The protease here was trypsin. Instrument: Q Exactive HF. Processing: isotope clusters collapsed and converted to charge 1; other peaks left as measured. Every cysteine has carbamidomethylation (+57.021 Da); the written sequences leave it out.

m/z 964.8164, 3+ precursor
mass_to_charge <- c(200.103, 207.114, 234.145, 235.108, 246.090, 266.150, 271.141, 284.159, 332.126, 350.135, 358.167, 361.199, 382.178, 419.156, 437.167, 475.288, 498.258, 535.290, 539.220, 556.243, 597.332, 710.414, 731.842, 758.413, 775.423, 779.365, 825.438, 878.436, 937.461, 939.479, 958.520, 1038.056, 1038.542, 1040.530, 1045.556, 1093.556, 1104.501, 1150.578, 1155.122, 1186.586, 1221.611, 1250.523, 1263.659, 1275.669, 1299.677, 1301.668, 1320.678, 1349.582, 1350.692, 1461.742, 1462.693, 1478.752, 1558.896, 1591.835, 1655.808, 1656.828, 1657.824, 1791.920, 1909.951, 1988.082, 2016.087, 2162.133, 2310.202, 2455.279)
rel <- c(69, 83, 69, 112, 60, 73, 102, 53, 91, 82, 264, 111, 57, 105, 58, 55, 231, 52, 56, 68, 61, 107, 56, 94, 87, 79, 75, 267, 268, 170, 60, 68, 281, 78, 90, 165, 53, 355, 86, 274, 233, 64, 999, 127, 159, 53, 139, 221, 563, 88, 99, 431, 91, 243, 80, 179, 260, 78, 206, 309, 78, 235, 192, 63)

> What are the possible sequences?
{"FSDSFFSSPVSLIQSPQVNDLVHWR": "high, 99%"}

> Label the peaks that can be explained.
1263.66: y10, 1350.69: y11, 1478.75: y12, 1988.08: y17, 1038.54: y8, 1591.84: y13, 2162.13: y19, 498.26: y3, 939.48: y7, 1320.68: y23-H2O++, 235.11: b2, 361.20: y2, 710.41: y5, 419.16: b4-H2O, 332.13: b3-H2O, 207.11: a2, 350.14: b3, 825.44: y6, 266.15: internal SPV-H2O, 1038.06: y18++, 597.33: y4, 437.17: b4, 382.18: internal SFF, 284.16: internal SPV

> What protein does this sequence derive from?
Reticulon (rtn3, Q4G5W3), residues 30 to 54.

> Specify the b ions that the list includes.
b2, b3 and b4.

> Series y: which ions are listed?
y2, y3, y4, y5, y6, y7, y8, y10, y11, y12, y13, y17, y18 and y19.